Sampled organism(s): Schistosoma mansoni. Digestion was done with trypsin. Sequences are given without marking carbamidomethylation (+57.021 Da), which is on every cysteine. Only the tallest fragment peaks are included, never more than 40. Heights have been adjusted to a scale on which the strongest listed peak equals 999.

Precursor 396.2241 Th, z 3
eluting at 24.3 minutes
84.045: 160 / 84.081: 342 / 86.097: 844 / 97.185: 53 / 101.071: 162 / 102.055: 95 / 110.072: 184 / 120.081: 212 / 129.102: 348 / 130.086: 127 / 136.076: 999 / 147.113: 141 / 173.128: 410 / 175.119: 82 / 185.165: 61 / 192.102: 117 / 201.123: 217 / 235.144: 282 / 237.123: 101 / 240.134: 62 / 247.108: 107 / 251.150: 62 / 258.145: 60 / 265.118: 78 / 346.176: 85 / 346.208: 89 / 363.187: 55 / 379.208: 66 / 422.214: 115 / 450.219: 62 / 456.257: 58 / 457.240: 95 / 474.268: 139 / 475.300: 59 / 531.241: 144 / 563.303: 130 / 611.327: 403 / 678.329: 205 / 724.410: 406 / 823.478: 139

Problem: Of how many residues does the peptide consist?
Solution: Its length is 10 residues.

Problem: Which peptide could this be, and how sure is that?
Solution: VYTVIHQAQK [near certain, 98%]

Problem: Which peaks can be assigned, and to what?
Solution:
136.076 → imm Y
86.097 → imm L/I
173.128 → internal-TV-CO
724.410 → y6
611.327 → y5
129.102 → y1-H2O
84.081 → imm K-NH3
235.144 → a2
201.123 → internal-TV
110.072 → imm H
101.071 → imm Q
84.045 → imm Q-NH3
147.113 → y1
474.268 → y4
823.478 → y7
130.086 → y1-NH3
247.108 → internal-YT-H2O
237.123 → internal-YT-CO
457.240 → y4-NH3
346.208 → y3
346.176 → b3-H2O
265.118 → internal-YT
379.208 → internal-IHQ
251.150 → internal-IH
258.145 → y2-NH3
456.257 → y4-H2O

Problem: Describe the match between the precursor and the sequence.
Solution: theoretical_mz=396.2241; error=-0.1 ppm.

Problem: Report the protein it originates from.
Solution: Large ribosomal subunit protein uL29 (G4V5M1), residues 59 to 68.

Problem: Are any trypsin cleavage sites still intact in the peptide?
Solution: Missed sites: 0.